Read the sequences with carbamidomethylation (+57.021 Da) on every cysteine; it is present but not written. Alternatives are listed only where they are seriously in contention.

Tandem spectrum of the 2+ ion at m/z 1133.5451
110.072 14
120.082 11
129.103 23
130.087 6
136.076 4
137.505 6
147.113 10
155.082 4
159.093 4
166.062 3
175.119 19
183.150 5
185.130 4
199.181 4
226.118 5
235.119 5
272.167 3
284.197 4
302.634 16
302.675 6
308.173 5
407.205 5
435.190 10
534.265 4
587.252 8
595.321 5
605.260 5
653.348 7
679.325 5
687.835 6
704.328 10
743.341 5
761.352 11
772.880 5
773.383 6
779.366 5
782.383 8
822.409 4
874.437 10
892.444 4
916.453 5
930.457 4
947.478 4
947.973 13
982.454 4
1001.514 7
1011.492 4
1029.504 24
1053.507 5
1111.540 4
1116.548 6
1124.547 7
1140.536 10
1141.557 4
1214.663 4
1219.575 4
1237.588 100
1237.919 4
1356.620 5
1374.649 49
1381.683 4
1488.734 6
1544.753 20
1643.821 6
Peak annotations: [(110.072, "imm(H)"), (120.082, "imm(F)"), (155.082, "b2-18"), (175.119, "y1"), (235.119, "int. HP"), (308.173, "int. GIH"), (407.205, "y3"), (435.190, "b4"), (605.260, "b6-18"), (653.348, "y5"), (679.325, "y12-17^2"), (687.835, "y12^2"), (704.328, "b7-18"), (761.352, "b8-18"), (772.880, "y14^2"), (773.383, "y14^2 13C"), (779.366, "b8"), (782.383, "y6"), (822.409, "y15^2"), (874.437, "b9-18"), (892.444, "b9"), (916.453, "y17^2"), (930.457, "b18^2"), (982.454, "y8"), (1011.492, "b10-18"), (1029.504, "b10"), (1053.507, "y9"), (1124.547, "p-18^2"), (1140.536, "y10"), (1219.575, "y11-18"), (1237.588, "y11"), (1356.620, "y12-18"), (1374.649, "y12"), (1544.753, "y14"), (1643.821, "y15")]
Candidates, best first:
  ATFDSTVGIHPSAAEEFVTMR [high]
PTMs: none | Elemental formula: C99H152N26O33S | Matched intensity: 69% | Bonds covered: 13 of 20 | Species: Brachypodium distachyon | Observed mass: 2265.076 Da | Order not fixed by the main ion series: A1-D4, S5-T6, A14-E15, F17-V18, T19-M20

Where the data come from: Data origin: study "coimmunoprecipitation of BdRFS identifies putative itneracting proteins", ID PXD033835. Sample organism: Brachypodium distachyon. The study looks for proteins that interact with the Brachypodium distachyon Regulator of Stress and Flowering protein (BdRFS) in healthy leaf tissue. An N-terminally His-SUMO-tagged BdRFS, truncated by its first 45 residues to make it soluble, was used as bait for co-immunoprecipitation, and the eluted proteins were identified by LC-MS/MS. Co-IP eluates run briefly on 12.5% SDS-PAGE, excised as single band, reduced, alkylated, in-gel trypsin digested; nanoLC on C18 PepMap 25 cm, 30 min gradient; Q Exactive HF-X top-15 DDA with HCD. The sample: material: leaf; health: healthy; extract: co-immunoprecipitation eluate, in-gel trypsin digest. Digestion was done with trypsin. Fragmentation = HCD.